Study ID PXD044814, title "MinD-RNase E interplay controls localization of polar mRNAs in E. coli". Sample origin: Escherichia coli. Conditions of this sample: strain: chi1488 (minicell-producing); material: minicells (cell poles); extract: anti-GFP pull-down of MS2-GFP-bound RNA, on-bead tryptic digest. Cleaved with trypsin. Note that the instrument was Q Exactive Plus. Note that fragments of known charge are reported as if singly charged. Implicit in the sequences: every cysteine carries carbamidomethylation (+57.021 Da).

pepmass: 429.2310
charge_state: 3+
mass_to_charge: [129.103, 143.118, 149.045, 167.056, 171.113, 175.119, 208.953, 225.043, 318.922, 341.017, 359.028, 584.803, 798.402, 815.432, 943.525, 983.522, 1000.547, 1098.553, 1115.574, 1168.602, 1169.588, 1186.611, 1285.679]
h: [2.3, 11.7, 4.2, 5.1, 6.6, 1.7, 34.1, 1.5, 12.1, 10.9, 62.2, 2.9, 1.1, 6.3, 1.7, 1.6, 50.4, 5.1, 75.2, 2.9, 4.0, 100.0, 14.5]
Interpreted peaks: a2+ = 143.118, b2+ = 171.113, y1+ = 175.119, y10-H2O++ = 584.803, y6-NH3+ = 798.402, y6+ = 815.432, y7+ = 943.525, y8-NH3+ = 983.522, y8+ = 1000.547, y9-NH3+ = 1098.553, y9+ = 1115.574, y10-H2O+ = 1168.602, y10-NH3+ = 1169.588, y10+ = 1186.611, precursor+ = 1285.679
Candidate peptides:
1) VADGKLNRPCR, 99%
Precursor mass error: -0.7 ppm
Intensity explained: 68%
Backbone bonds with an ion: 6 of 10
Protein match: Bifunctional protein PutA (putA, P09546)
Residues: 528-538
Protein's organism: Escherichia coli
Precursor neutral mass: 1284.671 Da